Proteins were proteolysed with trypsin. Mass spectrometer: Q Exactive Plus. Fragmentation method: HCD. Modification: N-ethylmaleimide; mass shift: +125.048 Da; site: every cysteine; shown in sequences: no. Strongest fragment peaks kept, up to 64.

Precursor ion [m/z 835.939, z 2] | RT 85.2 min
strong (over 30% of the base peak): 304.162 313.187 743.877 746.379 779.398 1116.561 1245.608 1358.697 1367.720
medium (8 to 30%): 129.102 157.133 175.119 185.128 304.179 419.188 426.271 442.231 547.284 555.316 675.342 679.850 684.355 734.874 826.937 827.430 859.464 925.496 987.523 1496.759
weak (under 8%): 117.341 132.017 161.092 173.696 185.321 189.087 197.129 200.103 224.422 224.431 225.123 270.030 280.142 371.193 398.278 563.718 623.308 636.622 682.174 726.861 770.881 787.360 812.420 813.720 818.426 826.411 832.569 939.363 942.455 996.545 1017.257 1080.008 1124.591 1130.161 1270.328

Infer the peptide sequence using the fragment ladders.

Neutral mass 1669.863 Da (precursor m/z 835.939, 2+).

y fragments, read from the C-terminus, starting with one water and one proton (19.018):
y1 175.119: +156.101 = R
y2 304.162: +129.043 = E
y3 419.188: +115.026 = D
y4 547.284: +128.096 = K
y5 675.342: +128.058 = Q
y6 746.379: +71.037 = A
y7 859.464: +113.085 = L/I
y8 987.523: +128.059 = Q
y9 1116.561: +129.038 = E
y10 1245.608: +129.047 = E
y11 1358.697: +113.089 = L/I
Mass difference, last y ion to MH+: 312.17 = residues left unassigned

The b ladder begins at 1.007 (a proton) and is read from the N-terminus:
b2 185.128: +184.121 = a mass that would fit A + L/I
b3 313.187: +128.059 = Q
b4 426.271: +113.084 = L/I
b5 555.316: +129.045 = E
b6 684.355: +129.039 = E
b7 812.420: +128.065 = Q
b8 925.496: +113.076 = L/I
b9 996.545: +71.049 = A
b10 1124.591: +128.046 = Q
b12 1367.720: +243.129 = a mass that would fit D + K, or R + S
b13 1496.759: +129.039 = E
Beyond the last b ion, up to the whole peptide (MH+, less water): 156.10 = R

Reading, N- to C-terminus: [184.121 Da]QLEEQLAQKDER (unresolved stretches are given as masses). Each L may be isoleucine.

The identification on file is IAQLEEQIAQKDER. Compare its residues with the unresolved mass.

Gap 184.121 -> IA (184.121)
The peptide's calculated mass is 1669.864 Da.

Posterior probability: 99%
Fragment ions: 157.133 (a2+), 175.119 (y1+), 185.128 (b2+), 200.103 (AQ internal), 304.162 (y2+), 313.187 (b3+), 371.193 (QLE internal), 398.278 (a4+), 419.188 (y3+), 426.271 (b4+), 442.231 (AQLE internal), 547.284 (y4+), 555.316 (b5+), 623.308 (y10++), 675.342 (y5+), 679.850 (y11++), 684.355 (b6+), 734.874 (y12-H2O++), 743.877 (y12++), 746.379 (y6+), 770.881 (y13-NH3++), 779.398 (y13++), 812.420 (b7+), 826.937 (precursor-H2O++), 827.430 (precursor-NH3++), 859.464 (y7+), 925.496 (b8+), 987.523 (y8+), 996.545 (b9+), 1116.561 (y9+), 1124.591 (b10+), 1245.608 (y10+), 1358.697 (y11+), 1367.720 (b12+), 1496.759 (b13+)